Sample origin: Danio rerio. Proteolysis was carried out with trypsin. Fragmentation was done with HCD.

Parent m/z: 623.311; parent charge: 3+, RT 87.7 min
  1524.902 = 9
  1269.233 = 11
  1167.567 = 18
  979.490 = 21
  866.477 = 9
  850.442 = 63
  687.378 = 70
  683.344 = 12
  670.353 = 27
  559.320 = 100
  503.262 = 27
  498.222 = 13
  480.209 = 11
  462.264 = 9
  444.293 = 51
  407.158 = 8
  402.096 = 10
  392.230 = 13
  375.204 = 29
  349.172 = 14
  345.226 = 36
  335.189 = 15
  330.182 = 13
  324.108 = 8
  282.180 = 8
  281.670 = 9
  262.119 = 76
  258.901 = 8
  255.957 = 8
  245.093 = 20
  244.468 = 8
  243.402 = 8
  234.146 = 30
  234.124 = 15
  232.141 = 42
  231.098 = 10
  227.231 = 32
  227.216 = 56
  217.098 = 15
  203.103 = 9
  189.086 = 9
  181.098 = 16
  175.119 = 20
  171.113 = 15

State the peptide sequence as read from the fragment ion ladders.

The 3+ precursor ion, m/z 623.311, has neutral mass 1866.911 Da.

y series from the C-terminal end, starting value H2O + H+ (19.018):
y1 175.119: +156.101 = R
y2 232.141: +57.022 = G
y3 345.226: +113.085 = L/I
y4 444.293: +99.067 = V
y5 559.320: +115.027 = D
y6 687.378: +128.058 = Q
y7 850.442: +163.064 = Y
y8 979.490: +129.048 = E
y10 1167.567: +188.077 = maybe G + M, or S + T; order not shown
Spacing between the final y ion and MH+: 700.35 = a gap of unknown composition

From the N-terminus, the b series, with one proton (1.007) as its origin:
b2 262.119: +261.112 = maybe F + N; order not shown
b3 375.204: +113.085 = L/I
b4 503.262: +128.058 = Q

Across the two ladders, b 503.262 to the complement of y 1167.567: 198.10 = maybe P + T; order not shown

That gives [gap 261.112]LQ[gap 198.10][gap 188.077]EYQDVLGR; these steps do not settle the rest. I and L are not distinguished.

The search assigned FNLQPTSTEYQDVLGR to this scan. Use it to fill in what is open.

FN weighs 261.111, for the gap of 261.112.
PT weighs 198.100, for the gap of 198.10.
ST weighs 188.080, for the gap of 188.077.
The peptide's calculated mass is 1866.911 Da.

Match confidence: 0.99
Fragment assignments:
m/z 171.113: int(LG)
m/z 175.119: y1
m/z 189.086: int(TS)
m/z 203.103: int(TE-CO)
m/z 231.098: int(TE)
m/z 232.141: y2
m/z 234.124: a2
m/z 245.093: b2-NH3
m/z 262.119: b2
m/z 335.189: y6-H2O++
m/z 345.226: y3
m/z 375.204: b3
m/z 407.158: int(YQD)
m/z 444.293: y4
m/z 503.262: b4
m/z 559.320: y5
m/z 670.353: y6-NH3
m/z 683.344: y12++
m/z 687.378: y6
m/z 850.442: y7
m/z 979.490: y8
m/z 1167.567: y10